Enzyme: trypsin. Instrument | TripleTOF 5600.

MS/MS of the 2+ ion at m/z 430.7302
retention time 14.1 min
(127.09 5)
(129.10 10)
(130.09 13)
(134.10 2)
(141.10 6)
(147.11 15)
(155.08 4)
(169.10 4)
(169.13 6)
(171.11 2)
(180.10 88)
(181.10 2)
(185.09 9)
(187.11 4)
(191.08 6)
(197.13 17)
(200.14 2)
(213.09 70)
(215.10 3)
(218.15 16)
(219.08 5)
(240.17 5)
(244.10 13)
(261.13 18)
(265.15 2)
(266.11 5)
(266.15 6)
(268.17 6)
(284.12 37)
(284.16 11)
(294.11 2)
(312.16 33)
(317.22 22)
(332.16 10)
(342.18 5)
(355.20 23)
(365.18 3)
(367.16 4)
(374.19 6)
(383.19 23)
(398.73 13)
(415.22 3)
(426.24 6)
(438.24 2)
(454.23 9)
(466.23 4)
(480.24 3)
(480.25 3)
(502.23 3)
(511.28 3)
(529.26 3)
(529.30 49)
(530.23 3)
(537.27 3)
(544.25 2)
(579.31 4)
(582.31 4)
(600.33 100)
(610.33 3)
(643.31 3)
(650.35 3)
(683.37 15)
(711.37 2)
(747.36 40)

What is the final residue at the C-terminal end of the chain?
Lysine (K).

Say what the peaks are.
- 129.10: y1-H2O+
- 130.09: y1-NH3+
- 147.11: y1+
- 197.13: b2-CH4SO+
- 218.15: y2+
- 261.13: b2+
- 265.15: y5++
- 268.17: b3-CH4SO+
- 284.12: APD internal
- 312.16: PDV internal
- 317.22: y3+
- 332.16: b3+
- 365.18: y7-H2O++
- 374.19: y7++
- 383.19: APDV internal
- 398.73: precursor-CH4SO++
- 415.22: y4-NH3+
- 511.28: y5-H2O+
- 529.30: y5+
- 579.31: b6-CH4SO+
- 600.33: y6+
- 643.31: b6+
- 650.35: b7-CH4SO+
- 683.37: y7-CH4SO+
- 747.36: y7+

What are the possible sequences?
  LM(+15.99)APDVAK [confident]

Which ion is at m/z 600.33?
The ion y6+ accounts for m/z 600.33: the last 6 residues (APDVAK), charge 1+.